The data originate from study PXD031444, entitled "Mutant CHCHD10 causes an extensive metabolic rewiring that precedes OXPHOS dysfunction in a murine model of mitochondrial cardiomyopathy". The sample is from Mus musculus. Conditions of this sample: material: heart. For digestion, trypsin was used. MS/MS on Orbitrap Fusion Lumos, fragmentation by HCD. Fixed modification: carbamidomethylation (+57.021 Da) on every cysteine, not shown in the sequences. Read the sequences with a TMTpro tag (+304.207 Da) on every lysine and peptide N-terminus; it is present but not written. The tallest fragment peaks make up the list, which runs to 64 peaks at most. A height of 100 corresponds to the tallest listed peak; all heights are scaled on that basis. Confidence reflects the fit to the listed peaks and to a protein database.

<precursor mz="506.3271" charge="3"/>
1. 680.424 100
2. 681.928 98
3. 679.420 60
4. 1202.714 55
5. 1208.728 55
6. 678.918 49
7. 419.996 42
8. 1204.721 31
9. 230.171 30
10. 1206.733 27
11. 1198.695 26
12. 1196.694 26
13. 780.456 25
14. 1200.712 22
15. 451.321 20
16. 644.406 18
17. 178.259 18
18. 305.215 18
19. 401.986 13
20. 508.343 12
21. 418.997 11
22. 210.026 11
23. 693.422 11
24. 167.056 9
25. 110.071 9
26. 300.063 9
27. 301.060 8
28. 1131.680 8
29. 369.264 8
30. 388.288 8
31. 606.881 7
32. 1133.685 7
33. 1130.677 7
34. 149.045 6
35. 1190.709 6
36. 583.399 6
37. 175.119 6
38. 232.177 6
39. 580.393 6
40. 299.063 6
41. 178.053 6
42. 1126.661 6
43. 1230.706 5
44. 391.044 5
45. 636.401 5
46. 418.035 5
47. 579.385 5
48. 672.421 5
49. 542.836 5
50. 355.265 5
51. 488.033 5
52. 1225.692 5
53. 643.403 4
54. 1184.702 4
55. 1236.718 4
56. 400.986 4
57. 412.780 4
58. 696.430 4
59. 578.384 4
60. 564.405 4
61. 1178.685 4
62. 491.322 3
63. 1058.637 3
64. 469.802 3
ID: KSGGAGK
Conf.: fairly high
Modified residues: only the fixed ones
Chemical formula: C48[13C]21H120N12[15N]6O18
Monoisotopic mass: 1515.9555 Da
Error: +2.6 ppm
From protein: Elongation factor 1-alpha 2 (Eef1a2, P62631)
Position in protein: 444-450
Organism: Mus musculus
Order not shown by the fragments: none
Annotated peaks: 305.215 cleaved tag, 369.264 b1²⁺, 412.780 b2²⁺, 451.321 y1, 469.802 b4²⁺, 491.322 y2-NH3, 508.343 y2, 579.385 y3, 636.401 y4, 693.422 y5, 780.456 y6